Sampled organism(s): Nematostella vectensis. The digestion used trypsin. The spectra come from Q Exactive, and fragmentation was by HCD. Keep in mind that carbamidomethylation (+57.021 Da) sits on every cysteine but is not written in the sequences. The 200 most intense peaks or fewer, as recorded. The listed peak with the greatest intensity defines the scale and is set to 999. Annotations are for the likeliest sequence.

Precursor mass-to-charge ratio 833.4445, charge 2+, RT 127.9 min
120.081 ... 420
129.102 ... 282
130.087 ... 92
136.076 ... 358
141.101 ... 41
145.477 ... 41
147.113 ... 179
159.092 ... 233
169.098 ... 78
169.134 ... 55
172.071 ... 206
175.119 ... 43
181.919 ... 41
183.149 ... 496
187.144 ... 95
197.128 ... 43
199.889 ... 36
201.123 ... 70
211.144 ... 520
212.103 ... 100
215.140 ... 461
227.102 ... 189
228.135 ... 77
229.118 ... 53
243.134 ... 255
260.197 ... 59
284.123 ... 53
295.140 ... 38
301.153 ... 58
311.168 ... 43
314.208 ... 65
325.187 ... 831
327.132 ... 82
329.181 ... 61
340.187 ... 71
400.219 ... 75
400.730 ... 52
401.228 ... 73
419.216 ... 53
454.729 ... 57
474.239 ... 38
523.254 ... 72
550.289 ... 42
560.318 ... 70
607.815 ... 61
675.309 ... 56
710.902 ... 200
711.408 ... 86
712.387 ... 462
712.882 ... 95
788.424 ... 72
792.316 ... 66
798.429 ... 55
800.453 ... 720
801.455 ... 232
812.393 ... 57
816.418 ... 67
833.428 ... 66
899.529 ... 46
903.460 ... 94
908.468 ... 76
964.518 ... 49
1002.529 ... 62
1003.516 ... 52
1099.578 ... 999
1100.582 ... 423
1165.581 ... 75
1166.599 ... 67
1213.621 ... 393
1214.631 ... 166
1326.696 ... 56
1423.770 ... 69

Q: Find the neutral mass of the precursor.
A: (m/z − 1.00728) × 2 = 1664.874 Da.

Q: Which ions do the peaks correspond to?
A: 147.113 y1; 260.197 y2; 560.318 y4; 788.424 y6; 903.460 y7; 1002.529 y8; 1099.578 y9; 550.289 y9^2; 1213.621 y10; 1326.696 y11; 1423.770 y12; 712.387 y12^2; 243.134 b2; 340.187 b3; 129.102 y1-H2O; 130.087 y1-NH3; 215.140 a2; 325.187 int PLN; 159.092 W immonium; 712.882 y12^2 13C; 1100.582 y9 13C; 1214.631 y10 13C

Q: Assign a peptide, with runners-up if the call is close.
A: {"LEPLNPVDLDNWIK": 0.99}

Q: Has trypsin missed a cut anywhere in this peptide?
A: No, none.